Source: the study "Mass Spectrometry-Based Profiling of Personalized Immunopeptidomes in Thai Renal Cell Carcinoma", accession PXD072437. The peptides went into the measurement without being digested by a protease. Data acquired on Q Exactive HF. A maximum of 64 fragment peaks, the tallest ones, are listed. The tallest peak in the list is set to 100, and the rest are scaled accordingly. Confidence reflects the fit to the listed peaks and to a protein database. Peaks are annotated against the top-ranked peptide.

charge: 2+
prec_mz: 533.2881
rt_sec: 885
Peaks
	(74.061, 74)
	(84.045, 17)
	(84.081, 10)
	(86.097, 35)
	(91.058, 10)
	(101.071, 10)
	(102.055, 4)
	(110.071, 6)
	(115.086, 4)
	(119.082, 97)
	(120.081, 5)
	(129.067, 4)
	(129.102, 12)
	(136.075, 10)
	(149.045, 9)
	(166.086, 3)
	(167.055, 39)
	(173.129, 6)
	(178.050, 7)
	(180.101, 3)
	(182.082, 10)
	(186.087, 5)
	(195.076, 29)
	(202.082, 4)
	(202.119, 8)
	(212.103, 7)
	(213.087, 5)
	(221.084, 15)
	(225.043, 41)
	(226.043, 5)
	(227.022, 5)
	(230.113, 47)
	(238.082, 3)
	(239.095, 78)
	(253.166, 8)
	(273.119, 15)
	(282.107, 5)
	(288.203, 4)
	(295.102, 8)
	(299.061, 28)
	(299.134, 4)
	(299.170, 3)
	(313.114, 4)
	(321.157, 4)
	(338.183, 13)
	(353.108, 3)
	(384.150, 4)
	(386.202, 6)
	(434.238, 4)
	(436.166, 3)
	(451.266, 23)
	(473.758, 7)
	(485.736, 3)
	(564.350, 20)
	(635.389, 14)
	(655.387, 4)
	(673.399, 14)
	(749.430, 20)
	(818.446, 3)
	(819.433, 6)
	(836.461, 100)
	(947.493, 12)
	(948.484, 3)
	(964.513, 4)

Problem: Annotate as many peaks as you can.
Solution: 836.461 is y7; 74.061 is a1; 230.113 is b2; 86.097 is imm. L/I; 451.266 is y3; 564.350 is y4; 749.430 is y6; 84.045 is imm. Q-NH3; 273.119 is internal SNA; 635.389 is y5; 338.183 is y2; 947.493 is y8-NH3; 136.075 is imm. Y; 101.071 is imm. Q; 182.082 is y1; 202.119 is a2; 212.103 is b2-H2O; 473.758 is y8-H2O++; 819.433 is y7-NH3; 386.202 is internal SNAI; 213.087 is b2-NH3; 186.087 is internal NA; 321.157 is y2-NH3; 202.082 is internal SN; 434.238 is y3-NH3; 964.513 is y8; 299.134 is b3-H2O; 299.170 is internal NAI; 818.446 is y7-H2O

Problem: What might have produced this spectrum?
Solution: TQSNAILRY (prob. 99%)

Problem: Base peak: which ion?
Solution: m/z 836.461 is identified as y7, representing the last 7 residues (SNAILRY), charge 1+.

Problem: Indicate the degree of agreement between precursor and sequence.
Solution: +0.2 ppm, based on a calculated m/z of 533.2880.

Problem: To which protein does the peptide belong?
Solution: Glutathione S-transferase Mu 3 (GSTM3, P21266), residues 75 to 83; number of other genes with the same peptide: 2.